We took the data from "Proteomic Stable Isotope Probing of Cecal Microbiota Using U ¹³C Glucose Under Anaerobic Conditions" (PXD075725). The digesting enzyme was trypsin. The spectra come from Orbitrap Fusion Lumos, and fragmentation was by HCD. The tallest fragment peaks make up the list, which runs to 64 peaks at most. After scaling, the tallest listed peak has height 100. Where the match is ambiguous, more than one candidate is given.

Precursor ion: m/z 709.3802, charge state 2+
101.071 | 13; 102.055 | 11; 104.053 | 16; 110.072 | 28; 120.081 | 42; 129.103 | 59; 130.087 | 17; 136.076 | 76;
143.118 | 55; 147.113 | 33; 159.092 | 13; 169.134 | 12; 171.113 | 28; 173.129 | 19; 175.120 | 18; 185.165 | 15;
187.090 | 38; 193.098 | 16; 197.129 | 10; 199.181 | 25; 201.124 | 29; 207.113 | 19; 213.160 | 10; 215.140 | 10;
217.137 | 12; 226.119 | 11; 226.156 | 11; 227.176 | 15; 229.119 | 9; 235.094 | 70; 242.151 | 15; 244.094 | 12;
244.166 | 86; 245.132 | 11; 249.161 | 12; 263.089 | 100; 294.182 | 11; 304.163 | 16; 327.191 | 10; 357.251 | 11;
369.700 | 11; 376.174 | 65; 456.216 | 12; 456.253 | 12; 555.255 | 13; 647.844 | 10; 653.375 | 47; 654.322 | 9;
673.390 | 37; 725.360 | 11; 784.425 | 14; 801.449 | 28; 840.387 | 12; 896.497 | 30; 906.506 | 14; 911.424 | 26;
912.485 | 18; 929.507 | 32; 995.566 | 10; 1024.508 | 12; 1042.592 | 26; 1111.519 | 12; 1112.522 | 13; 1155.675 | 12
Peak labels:
ion	m/z
y1 +K	147.11
y2 +P	244.17
y3 +L	357.25
y7	673.39
y8 +Q	801.45
y9 +Q	929.51
y10 +L	1042.59
y11 +L	1155.68
b2 +MM	263.09
b3 +L	376.17
y1-H2O	129.10
y1-NH3	130.09
y2-H2O	226.16
y8-NH3	784.43
y9-NH3	912.49
y9-H2O 2+	456.25
a2	235.09
imm. Q	101.07
imm. M	104.05
Peptide matches:
1) MMLLQQGTSALPK	almost certain
Elemental formula: C61H108N16O18S2
Mass error: -0.7 ppm
Cleavages seen: 8 of 12
Neutral mass: 1416.746 Da